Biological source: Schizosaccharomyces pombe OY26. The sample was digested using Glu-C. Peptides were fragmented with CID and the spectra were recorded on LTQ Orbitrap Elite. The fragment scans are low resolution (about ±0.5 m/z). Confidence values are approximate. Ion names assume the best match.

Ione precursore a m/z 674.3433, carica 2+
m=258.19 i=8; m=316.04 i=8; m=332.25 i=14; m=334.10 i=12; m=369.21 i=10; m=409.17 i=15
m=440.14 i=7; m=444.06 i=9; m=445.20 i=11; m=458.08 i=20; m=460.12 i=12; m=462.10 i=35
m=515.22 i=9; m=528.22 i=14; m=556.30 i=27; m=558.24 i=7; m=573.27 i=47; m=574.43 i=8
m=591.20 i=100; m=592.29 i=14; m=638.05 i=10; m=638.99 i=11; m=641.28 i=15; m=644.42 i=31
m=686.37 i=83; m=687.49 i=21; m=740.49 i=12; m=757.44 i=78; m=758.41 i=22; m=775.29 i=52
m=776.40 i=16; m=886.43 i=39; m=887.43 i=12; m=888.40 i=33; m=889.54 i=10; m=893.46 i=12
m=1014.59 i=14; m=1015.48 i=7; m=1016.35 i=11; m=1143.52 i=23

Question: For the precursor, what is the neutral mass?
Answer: Using (m/z − 1.00728) × 2, the mass is 1346.672 Da.

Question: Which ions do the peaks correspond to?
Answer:
* 334.10 = y3 +EGE
* 462.10 = y5 +GA
* 591.20 = y6 +E
* 775.29 = y8 +LA
* 888.40 = y9 +L
* 1016.35 = y10 +Q
* 332.25 = b3 +AFL
* 460.12 = b4 +Q
* 573.27 = b5 +L
* 686.37 = b6 +L
* 757.44 = b7 +A
* 886.43 = b8 +E
* 1014.59 = b10 +GA
* 1143.52 = b11 +E
* 316.04 = y3-18
* 444.06 = y5-18
* 556.30 = b5-17
* 574.43 = b5 13C
* 592.29 = y6 13C
* 687.49 = b6 13C
* 758.41 = b7 13C
* 776.40 = y8 13C
* 887.43 = b8 13C
* 889.54 = y9 13C
* 1015.48 = b10 13C

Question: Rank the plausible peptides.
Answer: AFLQLLAEGAEGE (0.99)